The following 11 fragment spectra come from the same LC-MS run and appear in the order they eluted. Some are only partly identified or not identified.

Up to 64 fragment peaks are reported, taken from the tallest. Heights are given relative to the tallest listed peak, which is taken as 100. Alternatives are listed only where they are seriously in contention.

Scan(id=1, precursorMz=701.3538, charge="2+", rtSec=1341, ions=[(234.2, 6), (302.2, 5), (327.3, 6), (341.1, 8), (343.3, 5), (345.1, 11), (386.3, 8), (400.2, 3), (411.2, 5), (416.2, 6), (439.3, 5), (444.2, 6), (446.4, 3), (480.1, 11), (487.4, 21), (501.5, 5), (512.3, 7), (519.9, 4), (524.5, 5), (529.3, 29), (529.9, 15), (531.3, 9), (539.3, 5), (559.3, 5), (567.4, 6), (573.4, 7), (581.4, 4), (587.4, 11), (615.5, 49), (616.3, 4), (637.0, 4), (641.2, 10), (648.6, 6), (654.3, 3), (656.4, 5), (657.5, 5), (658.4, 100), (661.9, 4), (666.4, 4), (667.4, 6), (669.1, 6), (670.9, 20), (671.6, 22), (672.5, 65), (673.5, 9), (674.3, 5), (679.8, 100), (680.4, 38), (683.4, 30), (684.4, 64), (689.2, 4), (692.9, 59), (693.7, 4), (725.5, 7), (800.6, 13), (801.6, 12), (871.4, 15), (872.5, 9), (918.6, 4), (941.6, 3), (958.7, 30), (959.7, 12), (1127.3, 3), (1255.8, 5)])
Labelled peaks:
| m/z | ion |
|---|---|
| 672.5 | y6 |
| 615.5 | y12^2+ |
| 958.7 | y9 |
| 529.3 | y10^2+ |
| 871.4 | y8 |
| 800.6 | y7 |
| 959.7 | y9 iso1 |
| 345.1 | b3 |
| 480.1 | y9^2+ |
| 673.5 | y6 iso1 |
| 872.5 | y8 iso1 |
| 531.3 | b5 |
| 327.3 | b3-H2O |
| 234.2 | y2 |
| 416.2 | a4 |
| 444.2 | b4 |
| 1255.8 | b12 |
Best candidate: (carb)-EGDVSAKPNQVSK (70%)

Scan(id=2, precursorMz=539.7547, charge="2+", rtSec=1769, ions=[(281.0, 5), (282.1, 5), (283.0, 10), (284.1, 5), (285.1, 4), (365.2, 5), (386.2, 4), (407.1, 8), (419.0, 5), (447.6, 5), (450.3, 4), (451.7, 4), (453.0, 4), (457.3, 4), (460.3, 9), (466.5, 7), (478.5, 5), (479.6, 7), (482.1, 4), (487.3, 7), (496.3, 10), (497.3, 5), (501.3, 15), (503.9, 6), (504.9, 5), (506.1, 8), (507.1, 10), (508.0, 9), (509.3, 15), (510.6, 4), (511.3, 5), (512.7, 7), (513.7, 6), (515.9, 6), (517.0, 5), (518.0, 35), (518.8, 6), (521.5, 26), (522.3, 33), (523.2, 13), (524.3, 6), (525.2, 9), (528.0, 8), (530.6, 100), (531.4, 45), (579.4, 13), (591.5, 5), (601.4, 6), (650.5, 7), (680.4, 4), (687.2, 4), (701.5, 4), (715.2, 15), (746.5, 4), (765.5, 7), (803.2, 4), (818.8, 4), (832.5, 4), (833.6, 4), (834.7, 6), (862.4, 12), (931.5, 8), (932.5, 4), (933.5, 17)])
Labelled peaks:
| m/z | ion |
|---|---|
| 530.6 | precursor-H2O^2+ |
| 460.3 | y4 |
| 746.5 | y7 |
| 803.2 | b8 |
Best candidate: (carb)-DSSNTAALEK (70%)

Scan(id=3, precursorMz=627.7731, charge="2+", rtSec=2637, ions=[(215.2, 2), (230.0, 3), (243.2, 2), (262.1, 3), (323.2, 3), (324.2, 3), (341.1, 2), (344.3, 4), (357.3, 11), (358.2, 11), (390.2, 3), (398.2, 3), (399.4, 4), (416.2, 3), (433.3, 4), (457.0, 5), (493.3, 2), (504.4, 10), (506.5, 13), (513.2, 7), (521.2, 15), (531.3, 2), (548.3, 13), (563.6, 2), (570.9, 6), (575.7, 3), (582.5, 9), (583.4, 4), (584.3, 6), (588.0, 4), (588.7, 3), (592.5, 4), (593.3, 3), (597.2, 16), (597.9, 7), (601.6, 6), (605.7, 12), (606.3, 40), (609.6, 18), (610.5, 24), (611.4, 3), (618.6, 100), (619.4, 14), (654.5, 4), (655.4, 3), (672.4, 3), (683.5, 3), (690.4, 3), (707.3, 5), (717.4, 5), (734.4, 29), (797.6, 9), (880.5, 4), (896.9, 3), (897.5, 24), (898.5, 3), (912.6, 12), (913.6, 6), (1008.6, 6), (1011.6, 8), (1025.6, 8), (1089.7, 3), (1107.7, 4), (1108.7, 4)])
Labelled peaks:
| m/z | ion |
|---|---|
| 618.6 | precursor-H2O^2+ |
| 734.4 | y5 |
| 897.5 | y6 |
| 521.2 | b4 |
| 548.3 | y4 |
| 358.2 | b3 |
| 504.4 | y7-H2O^2+ |
| 1025.6 | y7 |
| 570.9 | y8^2+ |
| 707.3 | b5 |
| 717.4 | y5-NH3 |
| 433.3 | y3 |
| 880.5 | y6-NH3 |
| 230.0 | b2 |
| 416.2 | y3-NH3 |
| 262.1 | y2 |
| 690.4 | b5-NH3 |
| 898.5 | y6 iso1 |
| 341.1 | b3-NH3 |
| 531.3 | y4-NH3 |
Best candidate: NDQYWDK(carb)DK (90%)
Error: +0.3 ppm
Matched intensity: 45%
Bond coverage: 7 of 8
From protein: Oligopeptide-binding protein OppA (oppA, P24141)

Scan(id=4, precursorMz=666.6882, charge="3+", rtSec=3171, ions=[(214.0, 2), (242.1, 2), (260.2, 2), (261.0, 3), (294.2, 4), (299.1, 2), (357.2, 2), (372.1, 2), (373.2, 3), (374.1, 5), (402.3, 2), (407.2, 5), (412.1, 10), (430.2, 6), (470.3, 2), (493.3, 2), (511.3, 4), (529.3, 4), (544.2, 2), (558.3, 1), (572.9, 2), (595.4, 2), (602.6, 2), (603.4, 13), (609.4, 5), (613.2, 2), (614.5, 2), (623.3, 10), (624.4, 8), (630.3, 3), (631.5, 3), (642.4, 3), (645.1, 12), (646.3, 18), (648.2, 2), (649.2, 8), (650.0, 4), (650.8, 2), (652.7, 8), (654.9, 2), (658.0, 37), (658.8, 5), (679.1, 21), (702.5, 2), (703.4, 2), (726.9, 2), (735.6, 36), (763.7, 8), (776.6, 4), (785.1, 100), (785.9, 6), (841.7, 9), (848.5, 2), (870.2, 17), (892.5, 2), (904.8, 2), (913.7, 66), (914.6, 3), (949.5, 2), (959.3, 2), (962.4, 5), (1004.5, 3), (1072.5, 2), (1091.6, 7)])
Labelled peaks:
| m/z | ion |
|---|---|
| 785.1 | y14^2+ |
| 913.7 | y17^2+ |
| 735.6 | y13^2+ |
| 679.1 | y12^2+ |
| 870.2 | y16^2+ |
| 603.4 | y17-H2O^3+ |
| 412.1 | b5-H2O |
| 841.7 | y15^2+ |
| 430.2 | b5 |
| 511.3 | b6-H2O |
| 642.4 | b7 |
| 630.3 | y11^2+ |
| 572.9 | y10^2+ |
| 299.1 | b4-H2O |
Best candidate: TASGIVLPDSAK(carb)EKPQEGK (70%); TASGIVLPDSAKEK(carb)PQEGK (20%)
The fragments leave the site open.
From protein: Co-chaperonin GroES (groES, P28599)

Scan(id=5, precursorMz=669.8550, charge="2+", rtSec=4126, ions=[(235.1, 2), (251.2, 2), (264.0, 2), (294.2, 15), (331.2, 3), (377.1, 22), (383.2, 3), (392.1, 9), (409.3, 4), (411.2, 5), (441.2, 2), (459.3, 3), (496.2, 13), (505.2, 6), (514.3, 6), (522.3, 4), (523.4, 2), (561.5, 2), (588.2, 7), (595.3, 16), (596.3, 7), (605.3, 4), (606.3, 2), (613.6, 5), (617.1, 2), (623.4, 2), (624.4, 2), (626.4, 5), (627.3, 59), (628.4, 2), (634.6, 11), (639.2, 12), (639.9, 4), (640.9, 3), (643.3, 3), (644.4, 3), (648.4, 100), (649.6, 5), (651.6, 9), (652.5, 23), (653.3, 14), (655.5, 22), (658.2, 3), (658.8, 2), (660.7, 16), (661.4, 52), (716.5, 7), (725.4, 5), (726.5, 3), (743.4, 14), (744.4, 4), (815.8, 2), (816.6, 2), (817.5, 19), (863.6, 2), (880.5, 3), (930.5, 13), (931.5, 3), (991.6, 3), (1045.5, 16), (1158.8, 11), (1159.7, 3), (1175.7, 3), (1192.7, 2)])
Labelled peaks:
| m/z | ion |
|---|---|
| 817.5 | y7 |
| 660.7 | precursor-H2O^2+ |
| 1045.5 | y9 |
| 294.2 | b2 |
| 930.5 | y8 |
| 1158.8 | y10 |
| 716.5 | y6 |
| 522.3 | b4 |
| 605.3 | b5-H2O |
| 1159.7 | y10 iso1 |
| 331.2 | y3 |
| 459.3 | y4 |
| 1175.7 | b10-NH3 |
| 880.5 | b7 |
| 931.5 | y8 iso1 |
| 1192.7 | b10 |
| 623.4 | b5 |
Best candidate: (carb)-HLDLTQEQLAK (85%)
Error: +1.1 ppm
Matched intensity: 20%
Bond coverage: 8 of 10
From protein: Stage 0 sporulation protein J (spo0J, P26497)

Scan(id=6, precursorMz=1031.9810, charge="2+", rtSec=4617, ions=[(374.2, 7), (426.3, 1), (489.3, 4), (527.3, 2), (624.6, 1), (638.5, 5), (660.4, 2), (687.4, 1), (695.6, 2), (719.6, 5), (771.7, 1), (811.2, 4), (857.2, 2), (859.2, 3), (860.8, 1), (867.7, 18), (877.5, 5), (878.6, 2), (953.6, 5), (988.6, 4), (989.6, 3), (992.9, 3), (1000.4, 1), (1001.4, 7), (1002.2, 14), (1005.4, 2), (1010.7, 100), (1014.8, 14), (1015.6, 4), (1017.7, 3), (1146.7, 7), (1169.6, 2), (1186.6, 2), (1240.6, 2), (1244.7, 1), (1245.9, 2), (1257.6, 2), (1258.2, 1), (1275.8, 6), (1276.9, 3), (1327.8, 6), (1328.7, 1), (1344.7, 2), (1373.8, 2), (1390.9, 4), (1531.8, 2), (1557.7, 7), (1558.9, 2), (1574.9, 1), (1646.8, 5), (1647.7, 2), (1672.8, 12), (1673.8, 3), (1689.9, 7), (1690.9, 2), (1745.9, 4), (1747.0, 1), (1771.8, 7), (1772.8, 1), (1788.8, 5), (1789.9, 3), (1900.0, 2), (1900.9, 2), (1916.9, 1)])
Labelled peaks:
| m/z | ion |
|---|---|
| 867.7 | y15^2+ |
| 1672.8 | b15-NH3 |
| 1771.8 | b16-NH3 |
| 374.2 | y3 |
| 1557.7 | b14-NH3 |
| 1146.7 | y10 |
| 1689.9 | b15 |
| 1327.8 | b12-NH3 |
| 1275.8 | y11 |
| 877.5 | y8 |
| 953.6 | y17^2+ |
| 1788.8 | b16 |
| 719.6 | y6 |
| 638.5 | y11^2+ |
| 1390.9 | y12 |
| 811.2 | y14^2+ |
| 489.3 | y4 |
| 1673.8 | b15-NH3 iso1 |
| 1789.9 | b16 iso1 |
| 1276.9 | y11 iso1 |
| 1373.8 | y12-NH3 |
| 1900.0 | b17-NH3 |
| 1690.9 | b15 iso1 |
| 1186.6 | b10 |
| 1240.6 | b11-NH3 |
| 1900.9 | b17-NH3 iso1 |
| 1344.7 | b12 |
| 878.6 | y8 iso1 |
| 1574.9 | b14 |
| 1328.7 | b12-NH3 iso1 |
| 1772.8 | b16-NH3 iso1 |
Best candidate: (carb)-NGDITEDELRASTEDVQK (85%)
Error: +1.2 ppm
Matched intensity: 42%
Bond coverage: 11 of 17
From protein: Ribosome-recycling factor (frr, P81101)

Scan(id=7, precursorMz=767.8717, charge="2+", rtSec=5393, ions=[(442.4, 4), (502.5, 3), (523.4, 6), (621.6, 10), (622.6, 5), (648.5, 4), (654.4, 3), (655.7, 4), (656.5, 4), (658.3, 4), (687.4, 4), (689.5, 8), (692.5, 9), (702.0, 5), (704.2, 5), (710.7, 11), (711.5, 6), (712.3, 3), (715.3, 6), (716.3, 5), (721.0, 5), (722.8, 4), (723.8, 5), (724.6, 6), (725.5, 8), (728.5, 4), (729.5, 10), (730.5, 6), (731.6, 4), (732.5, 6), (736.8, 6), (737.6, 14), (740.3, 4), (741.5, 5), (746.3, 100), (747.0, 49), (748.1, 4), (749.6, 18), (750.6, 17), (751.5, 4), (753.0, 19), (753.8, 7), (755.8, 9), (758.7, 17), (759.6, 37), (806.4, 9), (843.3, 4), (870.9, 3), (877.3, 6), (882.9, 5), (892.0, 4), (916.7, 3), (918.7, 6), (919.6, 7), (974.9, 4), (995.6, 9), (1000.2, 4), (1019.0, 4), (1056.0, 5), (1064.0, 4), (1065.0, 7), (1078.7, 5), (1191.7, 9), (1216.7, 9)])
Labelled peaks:
| m/z | ion |
|---|---|
| 758.7 | precursor-H2O^2+ |
| 729.5 | b6 |
| 1216.7 | b10 |
| 806.4 | y7 |
| 692.5 | y6 |
| 730.5 | b6 iso1 |
| 658.3 | b5 |
| 843.3 | b7 |
Best candidate: (carb)-IEDQEANPLYTAK (30%)

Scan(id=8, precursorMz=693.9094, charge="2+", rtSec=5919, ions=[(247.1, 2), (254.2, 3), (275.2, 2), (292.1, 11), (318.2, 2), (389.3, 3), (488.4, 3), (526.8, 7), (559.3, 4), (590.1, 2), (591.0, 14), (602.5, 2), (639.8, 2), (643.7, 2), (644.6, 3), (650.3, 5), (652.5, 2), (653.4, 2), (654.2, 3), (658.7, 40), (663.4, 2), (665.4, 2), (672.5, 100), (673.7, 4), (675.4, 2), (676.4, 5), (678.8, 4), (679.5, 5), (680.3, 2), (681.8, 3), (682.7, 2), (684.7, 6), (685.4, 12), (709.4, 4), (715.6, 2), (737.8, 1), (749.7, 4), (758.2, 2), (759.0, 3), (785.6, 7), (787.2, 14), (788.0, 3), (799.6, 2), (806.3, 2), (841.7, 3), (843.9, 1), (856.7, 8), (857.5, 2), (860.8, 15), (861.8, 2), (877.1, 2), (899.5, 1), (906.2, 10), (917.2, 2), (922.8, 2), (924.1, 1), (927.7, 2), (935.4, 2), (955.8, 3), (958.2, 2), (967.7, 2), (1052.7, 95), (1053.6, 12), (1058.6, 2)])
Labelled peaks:
| m/z | ion |
|---|---|
| 672.5 | y8 |
| 1052.7 | y12 |
| 591.0 | y13^2+ |
| 1053.6 | y12 iso1 |
| 856.7 | y10 |
| 785.6 | y9 |
| 559.3 | y7 |
| 389.3 | y5 |
| 955.8 | y11 |
| 488.4 | y6 |
| 857.5 | y10 iso1 |
Best candidate: (carb)-YKPVALLAVAGGGK (90%)
Error: +0.8 ppm
Matched intensity: 53%
Bond coverage: 9 of 13
From protein: FMN-dependent NADPH-azoreductase (azr, O07529)

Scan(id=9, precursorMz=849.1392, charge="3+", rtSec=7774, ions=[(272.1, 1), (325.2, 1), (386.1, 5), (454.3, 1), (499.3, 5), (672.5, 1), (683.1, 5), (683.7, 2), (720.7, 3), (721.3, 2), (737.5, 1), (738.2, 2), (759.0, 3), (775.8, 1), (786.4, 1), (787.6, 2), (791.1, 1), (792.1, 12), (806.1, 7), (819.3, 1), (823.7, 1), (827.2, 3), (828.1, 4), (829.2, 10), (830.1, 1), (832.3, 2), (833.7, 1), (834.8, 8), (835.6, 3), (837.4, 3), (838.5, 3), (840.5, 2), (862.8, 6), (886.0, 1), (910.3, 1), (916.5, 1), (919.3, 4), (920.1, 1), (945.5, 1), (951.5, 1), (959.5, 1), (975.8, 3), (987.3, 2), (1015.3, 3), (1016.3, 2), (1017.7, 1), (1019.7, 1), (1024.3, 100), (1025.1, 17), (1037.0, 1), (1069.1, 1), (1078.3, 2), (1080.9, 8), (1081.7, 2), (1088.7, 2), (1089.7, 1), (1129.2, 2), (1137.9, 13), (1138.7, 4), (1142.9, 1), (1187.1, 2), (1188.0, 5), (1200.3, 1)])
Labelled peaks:
| m/z | ion |
|---|---|
| 1024.3 | y18^2+ |
| 1137.9 | y20^2+ |
| 792.1 | y21^3+ |
| 1080.9 | y19^2+ |
| 806.1 | y14^2+ |
| 862.8 | y15^2+ |
| 499.3 | b4 |
| 386.1 | b3 |
| 919.3 | y16^2+ |
| 1015.3 | y18-H2O^2+ |
| 759.0 | y20^3+ |
| 975.8 | y17^2+ |
| 1187.1 | y21^2+ |
Best candidate: (carb)-EVNLPIIIHNRDATEDVVTILK (85%)
Error: +1.8 ppm
Matched intensity: 59%
Bond coverage: 8 of 21
From protein: Uncharacterized metal-dependent hydrolase YabD (yabD, P37545)

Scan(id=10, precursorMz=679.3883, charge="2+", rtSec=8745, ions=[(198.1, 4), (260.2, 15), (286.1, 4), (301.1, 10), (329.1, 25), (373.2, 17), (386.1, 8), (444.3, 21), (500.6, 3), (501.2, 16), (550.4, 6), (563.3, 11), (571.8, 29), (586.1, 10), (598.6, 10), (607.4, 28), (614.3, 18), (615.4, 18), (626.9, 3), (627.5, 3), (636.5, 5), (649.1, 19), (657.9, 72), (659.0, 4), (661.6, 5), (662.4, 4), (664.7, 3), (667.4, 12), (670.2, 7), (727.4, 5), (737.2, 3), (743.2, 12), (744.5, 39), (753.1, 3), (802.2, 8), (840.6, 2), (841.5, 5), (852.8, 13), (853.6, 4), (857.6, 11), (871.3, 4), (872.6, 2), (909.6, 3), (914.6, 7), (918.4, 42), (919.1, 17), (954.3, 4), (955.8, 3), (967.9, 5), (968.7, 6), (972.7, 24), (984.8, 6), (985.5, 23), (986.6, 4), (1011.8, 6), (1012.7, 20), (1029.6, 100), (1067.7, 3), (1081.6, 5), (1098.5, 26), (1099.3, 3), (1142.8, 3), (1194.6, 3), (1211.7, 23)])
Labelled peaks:
| m/z | ion |
|---|---|
| 744.5 | y6 |
| 607.4 | y11^2+ |
| 1098.5 | b10 |
| 1211.7 | b11 |
| 985.5 | b9 |
| 614.3 | b6 |
| 373.2 | y3 |
| 501.2 | b5 |
| 260.2 | y2 |
| 857.6 | y7 |
| 727.4 | y6-NH3 |
| 986.6 | b9 iso1 |
| 1194.6 | b11-NH3 |
Best candidate: (cam)-SDGLALKDQLIK (55%)

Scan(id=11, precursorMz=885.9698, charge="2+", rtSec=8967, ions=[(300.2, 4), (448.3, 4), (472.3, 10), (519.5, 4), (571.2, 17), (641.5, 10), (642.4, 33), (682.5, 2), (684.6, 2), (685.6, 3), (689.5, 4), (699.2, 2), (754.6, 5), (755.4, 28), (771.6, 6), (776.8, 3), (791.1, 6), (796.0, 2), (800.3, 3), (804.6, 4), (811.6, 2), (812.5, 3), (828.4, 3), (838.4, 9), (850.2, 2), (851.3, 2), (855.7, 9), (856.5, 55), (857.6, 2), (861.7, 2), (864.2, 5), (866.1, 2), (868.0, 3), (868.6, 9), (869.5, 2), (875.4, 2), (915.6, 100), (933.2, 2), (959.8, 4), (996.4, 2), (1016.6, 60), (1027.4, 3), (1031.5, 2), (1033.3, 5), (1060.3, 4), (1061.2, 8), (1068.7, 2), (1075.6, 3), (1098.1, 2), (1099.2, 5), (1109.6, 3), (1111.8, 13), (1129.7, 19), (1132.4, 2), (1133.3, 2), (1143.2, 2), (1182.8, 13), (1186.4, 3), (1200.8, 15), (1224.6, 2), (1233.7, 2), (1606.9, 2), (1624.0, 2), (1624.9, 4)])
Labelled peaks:
| m/z | ion |
|---|---|
| 915.6 | y9 |
| 1016.6 | y10 |
| 856.5 | b8 |
| 642.4 | b6 |
| 755.4 | b7 |
| 1129.7 | y11 |
| 571.2 | b5 |
| 1200.8 | y12 |
| 1111.8 | y11-H2O |
| 1182.8 | y12-H2O |
| 641.5 | y13-H2O^2+ |
| 472.3 | b4 |
| 838.4 | b8-H2O |
| 519.5 | y5 |
| 448.3 | y4 |
| 1624.9 | b16 |
| 689.5 | y7 |
| 828.4 | a8 |
| 1606.9 | b16-H2O |
| 857.6 | b8 iso1 |
Best candidate: (carb)-ELADVALTPEGLAGMIK (90%)
Error: +1.0 ppm
Matched intensity: 73%
Bond coverage: 9 of 16
From protein: Aspartyl/glutamyl-tRNA(Asn/Gln) amidotransferase subunit B (gatB, O30509)

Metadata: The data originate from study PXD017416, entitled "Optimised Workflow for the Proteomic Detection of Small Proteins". Origin (species): Bacillus subtilis subsp. subtilis str. 168. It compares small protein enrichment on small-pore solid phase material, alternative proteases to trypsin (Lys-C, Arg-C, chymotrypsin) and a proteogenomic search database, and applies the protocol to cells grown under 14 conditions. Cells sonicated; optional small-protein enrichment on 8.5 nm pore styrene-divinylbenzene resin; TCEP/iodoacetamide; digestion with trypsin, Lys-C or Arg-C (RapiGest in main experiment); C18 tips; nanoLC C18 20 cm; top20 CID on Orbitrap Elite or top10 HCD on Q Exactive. Sample details: strain: 168 trp+; material: cells; extract: Lys-C digest; method: LTQ Orbitrap Elite, CID. Proteins were cut into peptides with trypsin. Spectra were acquired by CID fragmentation. The fragment scans are low resolution (about ±0.5 m/z).